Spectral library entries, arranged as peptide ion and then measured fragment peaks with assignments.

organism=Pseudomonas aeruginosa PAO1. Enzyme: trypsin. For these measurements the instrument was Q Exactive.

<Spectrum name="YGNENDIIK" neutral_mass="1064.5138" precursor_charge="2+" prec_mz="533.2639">
<mz>157.134 169.097 175.119 181.109 183.113 193.097 201.123 211.108 221.092 225.098 226.082 229.118 230.077 242.186 244.093 253.093 260.197 296.197 301.114 324.192 327.682 335.135 341.111 342.203 343.162 359.120 373.280 408.190 456.135 469.244 472.205 473.161 486.267 488.312 495.148 513.159 521.322 530.181 539.329 557.304 558.253 581.220 598.244 602.350 609.218 626.242 637.327 643.270 654.356 676.221 696.333 713.375 714.372 725.393 731.389 773.399 810.414 811.415 838.477 845.435 881.407 885.434 902.458 926.443</mz>
<abundance>9.5 7.8 15.3 11.5 9.0 21.9 37.8 5.5 25.3 4.3 5.7 36.5 5.6 4.2 7.6 32.1 22.5 5.5 4.3 16.4 16.8 6.8 4.5 14.4 10.6 6.6 10.8 4.2 5.2 7.1 5.1 12.6 20.7 7.8 4.1 6.7 5.0 7.4 7.7 10.7 4.5 7.7 6.5 16.1 5.4 7.4 5.4 5.4 100.0 4.5 5.0 6.3 7.3 35.1 13.8 6.2 17.6 51.5 20.9 19.8 8.8 12.7 56.9 5.2</abundance>
<assignment>"" "" "" "" "" "a2" "" "" "b2" "" "" "" "" "y2-H2O" "" "" "y2" "" "int GNE" "" "" "b3" "int END-H2O" "int DII" "int NDI" "int END" "y3" "" "" "" "int ENDI" "int NEND" "" "y4" "" "" "" "" "" "" "" "" "" "y5" "" "" "" "" "" "b6-NH3" "" "y6-H2O" "y6-NH3" "" "y6" "" "" "" "" "y7" "" "y8-NH3" "y8" ""</assignment>
</Spectrum>
ID confidence: almost certain, 99%

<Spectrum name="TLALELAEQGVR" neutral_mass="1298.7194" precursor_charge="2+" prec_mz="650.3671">
<mz>157.133 158.093 171.113 175.119 185.128 187.143 215.138 268.164 272.171 286.176 332.107 338.134 393.174 397.205 470.245 474.268 573.331 659.343 686.413 715.417 763.307 771.402 772.428 785.484 901.473 914.533 1014.553 1029.560 1085.595 1116.594</mz>
<abundance>47.4 7.4 18.1 48.2 46.7 100.0 90.9 15.6 14.0 54.9 16.9 47.9 17.4 11.5 17.3 51.9 47.6 52.9 58.2 61.0 14.3 37.2 60.8 21.2 49.3 17.9 40.8 15.6 49.4 76.3</abundance>
<assignment>"" "y1-NH3" "" "y1" "" "a2" "b2" "b3-H2O" "" "b3" "" "" "" "" "" "" "" "y6" "" "" "" "" "y7" "" "y8" "" "y9" "" "y10" ""</assignment>
</Spectrum>
ID confidence: almost certain, 99%